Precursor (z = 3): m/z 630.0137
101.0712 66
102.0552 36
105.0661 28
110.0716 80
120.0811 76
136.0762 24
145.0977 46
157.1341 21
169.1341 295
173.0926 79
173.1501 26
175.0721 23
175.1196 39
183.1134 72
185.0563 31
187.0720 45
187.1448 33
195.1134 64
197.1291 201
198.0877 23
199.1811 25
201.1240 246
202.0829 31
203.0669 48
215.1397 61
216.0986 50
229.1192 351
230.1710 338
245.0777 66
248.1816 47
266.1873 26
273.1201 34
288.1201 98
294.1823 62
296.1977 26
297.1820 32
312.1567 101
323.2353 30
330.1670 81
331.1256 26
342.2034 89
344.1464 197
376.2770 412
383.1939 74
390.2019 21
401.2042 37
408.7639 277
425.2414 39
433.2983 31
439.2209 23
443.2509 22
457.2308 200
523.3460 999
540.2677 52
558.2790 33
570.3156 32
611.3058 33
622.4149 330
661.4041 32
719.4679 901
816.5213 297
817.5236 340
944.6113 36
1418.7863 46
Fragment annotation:
* 376.2770 = y1
* 523.3460 = y2
* 622.4149 = y3
* 719.4679 = y4
* 816.5213 = y5
* 408.7639 = y5++
* 229.1192 = b2
* 342.2034 = b3
* 457.2308 = b4
* 570.3156 = b5
* 439.2209 = b4-H2O
* 201.1240 = a2
* 145.0977 = internal-TA-CO
* 169.1341 = internal-PV-CO
* 173.0926 = internal-TA
* 175.0721 = internal-DS-CO
* 185.0563 = internal-DS-H2O
* 187.0720 = internal-AD
* 187.1448 = internal-LT-CO
* 195.1134 = internal-PP
* 197.1291 = internal-PV
* 198.0877 = internal-SQ-H2O
* 203.0669 = internal-DS
* 215.1397 = internal-LT
* 216.0986 = internal-SQ
* 288.1201 = internal-TAD
* 294.1823 = internal-PPV
* 312.1567 = internal-DLT-H2O
* 330.1670 = internal-DLT
* 331.1256 = internal-DSQ
* 344.1464 = internal-DLD
* 401.2042 = internal-DLTA
* 443.2509 = internal-LDLT
* 101.0712 = Imm-Q
* 120.0811 = Imm-F
* 230.1710 = whole tag
Proposed peptide: LDLDLTADSQPPVFK[TMT6plex]
Est. probability: 0.99
Modified residues: a TMT 6/10/11-plex tag on K15
Molecular formula: C83[13C]4H139N18[15N]O27
Calculated mass: 1887.0192 Da
Precursor mass error: +0.0 ppm
Explained intensity: 82%
Backbone bonds with an ion: 9 of 14
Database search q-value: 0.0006
Observed mass: 1887.019 Da
Order not fixed by the main ion series: L1-D2, T6-Q10

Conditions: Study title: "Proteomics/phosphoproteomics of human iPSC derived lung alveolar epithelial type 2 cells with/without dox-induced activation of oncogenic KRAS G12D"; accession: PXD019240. Taxon: Homo sapiens. Proteolysis was carried out with trypsin. The spectra were recorded on Q Exactive HF-X. Fragment m/z values are singly charged equivalents where a charge could be assigned, and as recorded otherwise.